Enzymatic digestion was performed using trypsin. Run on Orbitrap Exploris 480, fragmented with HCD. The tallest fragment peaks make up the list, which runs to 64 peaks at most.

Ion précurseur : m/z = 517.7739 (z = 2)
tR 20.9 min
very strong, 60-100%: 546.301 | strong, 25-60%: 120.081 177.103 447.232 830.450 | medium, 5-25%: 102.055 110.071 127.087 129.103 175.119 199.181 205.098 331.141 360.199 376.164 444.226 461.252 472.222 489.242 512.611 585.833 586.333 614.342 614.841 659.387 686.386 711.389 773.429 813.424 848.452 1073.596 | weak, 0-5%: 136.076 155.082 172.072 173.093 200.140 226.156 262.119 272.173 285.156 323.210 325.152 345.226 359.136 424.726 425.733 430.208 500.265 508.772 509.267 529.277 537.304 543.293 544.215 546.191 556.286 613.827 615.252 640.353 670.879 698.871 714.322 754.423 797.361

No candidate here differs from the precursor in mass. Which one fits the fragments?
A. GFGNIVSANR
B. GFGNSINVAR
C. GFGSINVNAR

A
Series b and y, matched ions: 11 for A, 8 for B and 7 for C.

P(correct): 99%
Interpreted peaks: immonium F (120.081) | int GN (172.072) | y1 (175.119) | a2 (177.103) | b2 (205.098) | b3 (262.119) | int GNI (285.156) | b4-NH3 (359.136) | y3 (360.199) | b4 (376.164) | y4-NH3 (430.208) | y4 (447.232) | a5 (461.252) | b5-NH3 (472.222) | b5 (489.242) | precursor-H2O 2+ (508.772) | precursor-NH3 2+ (509.267) | y5-NH3 (529.277) | y5 (546.301) | y6 (659.387) | y7 (773.429) | y8-NH3 (813.424) | y8 (830.450)